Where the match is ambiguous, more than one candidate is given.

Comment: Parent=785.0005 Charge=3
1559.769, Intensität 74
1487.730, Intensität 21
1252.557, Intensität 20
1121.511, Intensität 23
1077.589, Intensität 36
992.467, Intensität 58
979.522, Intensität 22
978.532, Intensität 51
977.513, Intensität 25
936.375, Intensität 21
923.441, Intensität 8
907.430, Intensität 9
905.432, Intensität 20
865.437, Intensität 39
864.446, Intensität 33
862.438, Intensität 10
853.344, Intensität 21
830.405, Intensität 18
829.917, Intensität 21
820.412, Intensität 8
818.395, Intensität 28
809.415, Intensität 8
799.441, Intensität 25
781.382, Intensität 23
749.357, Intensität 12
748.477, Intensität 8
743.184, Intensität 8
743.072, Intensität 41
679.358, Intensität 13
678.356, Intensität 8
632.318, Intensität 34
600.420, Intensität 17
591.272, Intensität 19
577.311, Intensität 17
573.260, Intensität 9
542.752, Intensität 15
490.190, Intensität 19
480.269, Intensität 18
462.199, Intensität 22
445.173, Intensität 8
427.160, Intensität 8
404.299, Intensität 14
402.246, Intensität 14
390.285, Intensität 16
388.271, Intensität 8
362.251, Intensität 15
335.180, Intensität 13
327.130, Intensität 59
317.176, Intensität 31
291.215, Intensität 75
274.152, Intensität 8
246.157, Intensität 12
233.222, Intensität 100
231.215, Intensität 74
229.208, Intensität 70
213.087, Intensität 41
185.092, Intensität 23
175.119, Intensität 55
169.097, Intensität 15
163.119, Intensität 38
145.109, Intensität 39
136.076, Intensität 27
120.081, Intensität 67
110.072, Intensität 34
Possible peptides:
- [+144.1021]-ETDTM[+15.9949]DTFMESSWYFFR [firm, 99%]
Modified residues: an iTRAQ 4-plex tag on the N-terminus and oxidation on M5; Molecular formula: C103[13C]3H145N22[15N]O34S2; Calculated monoisotopic mass: 2351.9837 Da; Error: -1.7 ppm; Bonds covered: 10 of 16; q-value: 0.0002; Protein match: Leucine--tRNA ligase (leuS, Q5FAJ3); Protein's organism: Neisseria gonorrhoeae
Labelled peaks: y1+ 175.119, y4+ 632.318, y5+ 818.395, y6+ 905.432, y7+ 992.467, y8+ 1121.511, y9+ 1252.557, b1+ 274.152, b4+ 591.272, b6+ 853.344, b4-H2O+ 573.260, b7-H2O+ 936.375, a1+ 246.157, immonium F 120.081, immonium Y 136.076, intact tag 145.109

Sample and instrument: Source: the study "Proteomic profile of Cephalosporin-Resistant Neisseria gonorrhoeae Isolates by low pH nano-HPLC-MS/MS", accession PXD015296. The sample under study is from Neisseria gonorrhoeae. Protease: trypsin. Spectrometer: Q Exactive.